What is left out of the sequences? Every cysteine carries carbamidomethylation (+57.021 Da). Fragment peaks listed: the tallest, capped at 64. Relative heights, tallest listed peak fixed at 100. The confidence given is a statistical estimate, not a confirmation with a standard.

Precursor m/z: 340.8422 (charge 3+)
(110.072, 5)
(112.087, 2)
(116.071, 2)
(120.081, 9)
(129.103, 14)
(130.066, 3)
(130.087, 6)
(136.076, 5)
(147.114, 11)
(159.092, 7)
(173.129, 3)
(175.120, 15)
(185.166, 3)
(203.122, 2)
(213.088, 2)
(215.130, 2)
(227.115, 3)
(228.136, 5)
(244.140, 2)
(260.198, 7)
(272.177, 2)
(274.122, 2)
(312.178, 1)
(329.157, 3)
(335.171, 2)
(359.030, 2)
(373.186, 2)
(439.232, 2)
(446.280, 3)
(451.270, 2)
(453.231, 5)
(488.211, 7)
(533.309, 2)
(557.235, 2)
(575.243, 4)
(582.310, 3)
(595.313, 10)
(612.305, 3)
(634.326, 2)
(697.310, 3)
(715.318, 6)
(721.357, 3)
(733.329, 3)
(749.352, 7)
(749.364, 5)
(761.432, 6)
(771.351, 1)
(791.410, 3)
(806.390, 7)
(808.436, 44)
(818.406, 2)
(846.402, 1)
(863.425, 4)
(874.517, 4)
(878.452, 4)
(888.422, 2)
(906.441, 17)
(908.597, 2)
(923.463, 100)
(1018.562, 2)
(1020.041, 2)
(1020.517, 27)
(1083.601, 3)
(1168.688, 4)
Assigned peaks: immonium R-NH3 = 112.09, y1-H2O = 129.10, y1-NH3 = 130.09, y1 = 147.11, immonium W = 159.09, y3-NH3++ = 215.13, b2-NH3 = 227.12, b2 = 244.14, y2 = 260.20, parent-NH3+++ = 335.17, b3 = 373.19, y3 = 446.28, b4 = 488.21, y4 = 533.31, b5-H2O = 557.24, b5 = 575.24, parent = 1020.52
Leading candidate: SREDSWLK (very likely)
Molecular formula: C44H69N13O15 | Theoretical neutral mass: 1019.5036 Da | Mass error: +1.1 ppm | Intensity explained: 24% | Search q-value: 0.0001 | Source protein: Protein NipSnap homolog 2 (NIPSNAP2, O75323) | Position in protein: 40-47 | Taxon: Homo sapiens | Order not fixed by the main ion series: S1-R2

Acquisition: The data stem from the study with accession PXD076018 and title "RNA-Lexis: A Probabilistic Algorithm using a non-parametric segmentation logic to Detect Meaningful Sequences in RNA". The sample was taken from Homo sapiens. Enzyme: trypsin. Instrument: Orbitrap Exploris 480. Charge deconvolution was applied to those fragments whose charge was readable.